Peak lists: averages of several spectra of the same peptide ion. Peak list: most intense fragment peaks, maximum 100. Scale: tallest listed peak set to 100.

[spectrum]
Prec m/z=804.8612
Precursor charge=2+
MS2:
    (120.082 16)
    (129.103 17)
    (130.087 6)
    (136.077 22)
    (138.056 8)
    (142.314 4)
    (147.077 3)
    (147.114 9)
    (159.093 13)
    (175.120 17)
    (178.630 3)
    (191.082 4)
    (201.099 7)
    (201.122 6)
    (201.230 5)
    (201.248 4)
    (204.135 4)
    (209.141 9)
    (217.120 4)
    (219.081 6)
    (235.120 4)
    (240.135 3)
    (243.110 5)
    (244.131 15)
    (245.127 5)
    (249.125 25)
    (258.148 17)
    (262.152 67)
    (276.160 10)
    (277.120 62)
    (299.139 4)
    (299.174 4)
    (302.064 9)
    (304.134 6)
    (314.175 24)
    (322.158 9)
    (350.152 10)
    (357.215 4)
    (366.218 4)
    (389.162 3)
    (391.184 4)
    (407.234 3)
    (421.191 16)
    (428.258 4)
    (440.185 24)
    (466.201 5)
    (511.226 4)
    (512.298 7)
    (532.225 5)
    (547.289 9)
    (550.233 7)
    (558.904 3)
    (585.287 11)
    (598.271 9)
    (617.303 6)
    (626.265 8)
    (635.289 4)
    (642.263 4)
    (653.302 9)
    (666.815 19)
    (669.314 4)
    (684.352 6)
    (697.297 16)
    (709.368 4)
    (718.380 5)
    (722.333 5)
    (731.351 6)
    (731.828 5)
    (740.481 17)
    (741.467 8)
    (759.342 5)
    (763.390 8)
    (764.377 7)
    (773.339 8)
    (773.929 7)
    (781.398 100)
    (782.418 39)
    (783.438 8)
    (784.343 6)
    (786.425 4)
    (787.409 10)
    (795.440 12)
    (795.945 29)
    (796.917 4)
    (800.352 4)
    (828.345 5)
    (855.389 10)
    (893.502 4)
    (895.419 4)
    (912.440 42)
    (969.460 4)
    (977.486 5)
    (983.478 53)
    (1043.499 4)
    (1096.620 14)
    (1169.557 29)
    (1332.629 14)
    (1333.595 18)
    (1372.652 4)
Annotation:
y1 +K	147.114
y2 +E	276.160
y3 +D	391.184
y4 +K[Formyl]	547.289
y5 +H	684.352
y6 +P	781.398
y7 +M	912.440
y8 +A	983.478
y9 +W	1169.557
y9++	585.287
y10 +Y	1332.629
y10++	666.815
y11++ +E	731.351
b2 +FE	277.120
b3 +Y	440.185
b4 +W	626.265
b5 +A	697.297
b6 +M	828.345
b10	1333.595
b11++ +E	731.828
y1-H2O	129.103
y1-NH3	130.087
y2-H2O	258.148
y6-H2O	763.390
y6-NH3	764.377
y7-NH3	895.419
y11-H2O++	722.333
a2	249.125
a4	598.271
a5	669.314
a6	800.352
int(PH)	235.120
int(YW-CO)	322.158
int(YW)	350.152
int(YWA)	421.191
int(EYWA)	550.233
int(PHK[Formyl]DE)	635.289
immonium F	120.082
immonium Y	136.077
immonium W	159.093
Sequence: FEYWAMPHK[Formyl]DEK [0.99]
Mods: formylation on K9; Chemical formula: C75H101N17O21S; Explained intensity: 57%; Stretches of unproven order: none

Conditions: The sample derives from Escherichia coli. The peptide ions were fragmented by HCD.